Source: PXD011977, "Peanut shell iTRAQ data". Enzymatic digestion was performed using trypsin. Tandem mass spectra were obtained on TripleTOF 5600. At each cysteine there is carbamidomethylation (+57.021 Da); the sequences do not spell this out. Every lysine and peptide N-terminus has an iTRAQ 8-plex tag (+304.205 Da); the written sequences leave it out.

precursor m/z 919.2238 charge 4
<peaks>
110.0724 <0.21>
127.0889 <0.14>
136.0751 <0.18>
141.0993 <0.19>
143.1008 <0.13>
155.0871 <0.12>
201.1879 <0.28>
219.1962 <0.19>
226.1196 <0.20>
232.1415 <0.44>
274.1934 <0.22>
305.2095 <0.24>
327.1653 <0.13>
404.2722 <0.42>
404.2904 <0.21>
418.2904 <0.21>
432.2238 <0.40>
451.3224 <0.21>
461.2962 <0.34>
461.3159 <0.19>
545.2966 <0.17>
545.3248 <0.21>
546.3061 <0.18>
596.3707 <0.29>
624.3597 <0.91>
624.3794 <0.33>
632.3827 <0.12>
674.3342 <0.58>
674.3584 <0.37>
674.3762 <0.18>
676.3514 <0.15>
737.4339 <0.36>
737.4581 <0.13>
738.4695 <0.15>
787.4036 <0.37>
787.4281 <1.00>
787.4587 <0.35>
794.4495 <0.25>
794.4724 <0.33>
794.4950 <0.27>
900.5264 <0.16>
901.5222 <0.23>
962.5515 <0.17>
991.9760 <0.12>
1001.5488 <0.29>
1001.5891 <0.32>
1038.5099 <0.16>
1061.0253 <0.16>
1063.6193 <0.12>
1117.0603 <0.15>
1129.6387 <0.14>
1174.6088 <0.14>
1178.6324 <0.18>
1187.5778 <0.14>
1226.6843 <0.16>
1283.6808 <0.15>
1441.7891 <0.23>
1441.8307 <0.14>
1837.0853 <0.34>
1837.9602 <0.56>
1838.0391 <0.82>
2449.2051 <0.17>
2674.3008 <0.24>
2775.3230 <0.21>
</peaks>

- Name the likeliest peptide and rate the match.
  VGYIGPATDFNYDHQHLGTGPQTLLEIAEGR 99%

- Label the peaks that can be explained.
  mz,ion
232.1415,y2
432.2238,y4
545.2966,y5
674.3584,y6
787.4281,y7
900.5264,y8
1001.5488,y9
1129.6387,y10
1226.6843,y11
1283.6808,y12
1441.7891,y14
461.2962,b2
624.3597,b3
737.4581,b4
794.4724,b5
962.5515,b7
1063.6193,b8
1178.6324,b9
991.9760,b15++
1117.0603,b17++
1187.5778,b19-NH3++
596.3707,a3
226.1196,int PQ
327.1653,int PQT
110.0724,imm H
136.0751,imm Y

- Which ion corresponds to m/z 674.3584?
  The peak at m/z 674.3584 comes from y6, that is, the last 6 residues (EIAEGR), charge 1+.

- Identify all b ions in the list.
  b2, b3, b4, b5, b7, b8, b9, b15 and b17.

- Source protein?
  NADH dehydrogenase [ubiquinone] iron-sulfur protein 1, mitochondrial (Ahy_A03g011295, A0A445DQB8), residues 467 to 497.

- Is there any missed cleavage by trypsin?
  Zero missed sites.